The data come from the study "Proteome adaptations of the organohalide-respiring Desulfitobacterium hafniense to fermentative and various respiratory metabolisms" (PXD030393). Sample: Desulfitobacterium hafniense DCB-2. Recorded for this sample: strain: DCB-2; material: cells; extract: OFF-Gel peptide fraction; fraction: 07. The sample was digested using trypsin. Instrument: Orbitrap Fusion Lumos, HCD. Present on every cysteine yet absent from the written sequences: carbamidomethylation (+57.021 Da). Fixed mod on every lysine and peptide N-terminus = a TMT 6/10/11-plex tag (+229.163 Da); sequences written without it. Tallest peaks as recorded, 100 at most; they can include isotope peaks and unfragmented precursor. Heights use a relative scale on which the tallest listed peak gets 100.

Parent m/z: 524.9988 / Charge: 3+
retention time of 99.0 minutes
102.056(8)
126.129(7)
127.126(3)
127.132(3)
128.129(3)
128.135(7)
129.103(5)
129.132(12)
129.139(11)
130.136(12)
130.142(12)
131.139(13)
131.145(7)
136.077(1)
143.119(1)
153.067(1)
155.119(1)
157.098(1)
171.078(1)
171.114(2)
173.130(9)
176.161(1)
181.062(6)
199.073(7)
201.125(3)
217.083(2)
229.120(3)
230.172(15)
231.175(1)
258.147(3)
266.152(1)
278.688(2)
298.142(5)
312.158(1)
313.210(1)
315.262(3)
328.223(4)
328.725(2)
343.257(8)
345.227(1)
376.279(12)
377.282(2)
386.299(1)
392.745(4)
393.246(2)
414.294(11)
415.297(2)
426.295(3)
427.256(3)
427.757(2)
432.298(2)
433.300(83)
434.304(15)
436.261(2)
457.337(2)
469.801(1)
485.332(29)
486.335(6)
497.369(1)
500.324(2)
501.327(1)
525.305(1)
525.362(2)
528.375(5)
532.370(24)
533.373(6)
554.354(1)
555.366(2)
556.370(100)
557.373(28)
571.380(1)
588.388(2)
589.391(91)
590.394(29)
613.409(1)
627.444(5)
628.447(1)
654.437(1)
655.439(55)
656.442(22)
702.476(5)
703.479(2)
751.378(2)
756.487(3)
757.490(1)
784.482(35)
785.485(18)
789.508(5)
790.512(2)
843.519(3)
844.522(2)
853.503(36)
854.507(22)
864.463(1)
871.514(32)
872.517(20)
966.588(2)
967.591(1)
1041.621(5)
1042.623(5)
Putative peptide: LAAAVESIGVGK (0.99)
Modifications: only the fixed ones; Chemical formula: C65[13C]8H127N15[15N]2O20; Monoisotopic mass: 1571.9652 Da; Mass error: +5.9 ppm; Explained intensity: 93%; Backbone bonds with an ion: 11 of 11; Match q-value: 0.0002; Organism: Desulfitobacterium hafniense; Observed mass: 1571.975 Da; Stretches of unproven order: none
Assigned peaks:
376.279,y1
433.300,y2
532.370,y3
589.391,y4
702.476,y5
789.508,y6
343.257,b1
414.294,b2
485.332,b3
556.370,b4
655.439,b5
784.482,b6
871.514,b7
1041.621,b9
571.380,y4-H2O
853.503,b7-H2O
966.588,b8-H2O
315.262,a1
386.299,a2
457.337,a3
528.375,a4
627.444,a5
756.487,a6
843.519,a7
129.103,int GV-CO
143.119,int AV-CO
157.098,int GV
171.114,int AV
173.130,int SI-CO
199.073,int ES-H2O
201.125,int SI
217.083,int ES
229.120,int VE
258.147,int SIG
102.056,immonium E
230.172,tag ion
126.129,tag reporter
127.126,tag reporter
127.132,tag reporter
128.129,tag reporter
128.135,tag reporter
129.132,tag reporter
129.139,tag reporter
130.136,tag reporter
130.142,tag reporter
131.139,tag reporter
131.145,tag reporter
231.175,tag ion isotope
377.282,y1 isotope
415.297,b2 isotope
434.304,y2 isotope
486.335,b3 isotope
533.373,y3 isotope
557.373,b4 isotope
590.394,y4 isotope
628.447,a5 isotope
656.442,b5 isotope
703.479,y5 isotope
757.490,a6 isotope
785.485,b6 isotope
790.512,y6 isotope
844.522,a7 isotope
854.507,b7-H2O isotope
872.517,b7 isotope
967.591,b8-H2O isotope
1042.623,b9 isotope